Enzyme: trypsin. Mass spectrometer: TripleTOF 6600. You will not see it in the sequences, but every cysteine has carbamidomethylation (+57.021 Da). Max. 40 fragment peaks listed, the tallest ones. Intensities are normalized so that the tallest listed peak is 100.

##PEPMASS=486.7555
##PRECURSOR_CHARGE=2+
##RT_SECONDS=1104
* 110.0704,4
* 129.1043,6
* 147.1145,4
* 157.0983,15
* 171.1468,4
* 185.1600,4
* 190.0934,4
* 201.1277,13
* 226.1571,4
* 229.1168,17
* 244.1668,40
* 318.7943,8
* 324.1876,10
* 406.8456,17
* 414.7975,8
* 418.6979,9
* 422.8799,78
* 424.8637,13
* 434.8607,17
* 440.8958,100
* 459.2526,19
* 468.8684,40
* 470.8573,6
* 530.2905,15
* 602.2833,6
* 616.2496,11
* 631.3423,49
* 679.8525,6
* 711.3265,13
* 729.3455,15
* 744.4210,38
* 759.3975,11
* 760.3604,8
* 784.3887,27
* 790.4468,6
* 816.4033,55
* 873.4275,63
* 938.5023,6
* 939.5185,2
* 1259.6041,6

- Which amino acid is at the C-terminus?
  Lysine, K.

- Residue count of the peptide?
  10 residues in total.

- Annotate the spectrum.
  147.1145  y1
244.1668  y2
759.3975  y7
816.4033  y8
873.4275  y9
157.0983  b2
616.2496  b7
729.3455  b8
226.1571  y2-H2O
711.3265  b8-H2O
129.1043  a2

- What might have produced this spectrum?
  VGGDESAIPK
Confidence in the match: 0.99
Next best: none in contention

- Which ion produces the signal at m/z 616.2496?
  At m/z 616.2496 the ion is b7, which denotes the first 7 residues (VGGDESA), charge 1+.

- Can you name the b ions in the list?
  b2, b7 and b8.

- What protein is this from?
  Coatomer subunit like (CEY00_Acc10703, A0A2R6R6M5), residues 833 to 842; the same sequence is also encoded elsewhere (other genes: 1).